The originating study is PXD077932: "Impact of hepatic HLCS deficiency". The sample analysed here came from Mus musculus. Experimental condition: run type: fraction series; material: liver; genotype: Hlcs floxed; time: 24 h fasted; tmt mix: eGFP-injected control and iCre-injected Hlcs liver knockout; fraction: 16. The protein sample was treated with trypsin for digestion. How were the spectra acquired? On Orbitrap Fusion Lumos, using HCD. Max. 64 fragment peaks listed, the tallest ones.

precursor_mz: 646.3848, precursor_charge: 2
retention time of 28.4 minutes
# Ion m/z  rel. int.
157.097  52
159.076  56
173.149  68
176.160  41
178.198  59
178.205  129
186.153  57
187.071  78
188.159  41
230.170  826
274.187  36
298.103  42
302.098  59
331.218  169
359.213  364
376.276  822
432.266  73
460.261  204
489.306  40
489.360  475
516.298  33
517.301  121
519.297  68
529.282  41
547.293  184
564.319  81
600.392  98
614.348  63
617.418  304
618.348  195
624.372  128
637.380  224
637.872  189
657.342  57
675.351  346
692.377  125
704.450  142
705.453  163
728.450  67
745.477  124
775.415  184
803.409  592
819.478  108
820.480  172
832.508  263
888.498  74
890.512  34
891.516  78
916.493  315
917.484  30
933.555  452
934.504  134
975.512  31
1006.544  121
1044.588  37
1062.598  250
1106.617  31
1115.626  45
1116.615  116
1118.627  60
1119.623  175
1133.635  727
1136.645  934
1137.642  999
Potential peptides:
1. [TMT6plex]-ETSQQLK[TMT6plex] (very high)
Modified residues: a TMT 6/10/11-plex tag on the N-terminus and a TMT 6/10/11-plex tag on K7; Theoretical neutral mass: 1290.7549 Da; Error: +0.1 ppm; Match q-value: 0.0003; Precursor neutral mass: 1290.755 Da
Fragment annotation: 230.170 [intact tag]; 376.276 [y1]; 803.409 [b5]; 489.360 [y2]; 933.555 [y6]; 359.213 [b1]; 675.351 [b4]; 916.493 [b6]; 617.418 [y3]; 832.508 [y5]; 637.380 [p-18^2]; 460.261 [b2]; 637.872 [p-17^2]; 547.293 [b3]; 775.415 [a5]; 331.218 [a1]; 745.477 [y4]; 600.392 [y3-17]; 888.498 [a6]; 432.266 [a2]; 519.297 [a3]; 728.450 [y4-17]; 657.342 [b4-18]; 529.282 [b3-18]